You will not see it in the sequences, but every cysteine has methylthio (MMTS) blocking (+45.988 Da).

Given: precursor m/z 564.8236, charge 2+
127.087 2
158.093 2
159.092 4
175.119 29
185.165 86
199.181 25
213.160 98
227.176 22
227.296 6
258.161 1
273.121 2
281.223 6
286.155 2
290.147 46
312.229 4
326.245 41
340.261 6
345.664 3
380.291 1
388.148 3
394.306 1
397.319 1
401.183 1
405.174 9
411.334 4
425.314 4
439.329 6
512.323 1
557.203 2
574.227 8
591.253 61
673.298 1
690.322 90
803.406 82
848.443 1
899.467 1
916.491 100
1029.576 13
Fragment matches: 158.093: y1-NH3+, 159.092: imm W, 175.119: y1+, 185.165: a2+, 199.181: int. LL-CO, 213.160: b2+, 227.176: int. LL, 258.161: int. VW-CO, 273.121: y2-NH3+, 286.155: int. VW, 290.147: y2+, 326.245: b3+, 340.261: int. LLL, 345.664: y5++, 388.148: y3-NH3+, 401.183: int. VWD, 405.174: y3+, 411.334: a4+, 439.329: b4+, 512.323: int. LLVW, 574.227: y4-NH3+, 591.253: y4+, 673.298: y5-NH3+, 690.322: y5+, 803.406: y6+, 899.467: y7-NH3+, 916.491: y7+, 1029.576: y8+
Candidate peptides:
* VLLLVWDDR (50%)
* VILLVWDDR (50%)
Neutral mass: 1127.633 Da

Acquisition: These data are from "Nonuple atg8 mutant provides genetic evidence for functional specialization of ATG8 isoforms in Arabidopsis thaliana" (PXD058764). Sample: Arabidopsis thaliana. Sample conditions: strain: Col-0; material: seedlings, 7-day-old; extract: streptavidin pull-down of biotinylated proteins, on-bead trypsin digest. Cleavage enzyme: trypsin. MS2 spectra: HCD, acquired on Orbitrap Exploris 480.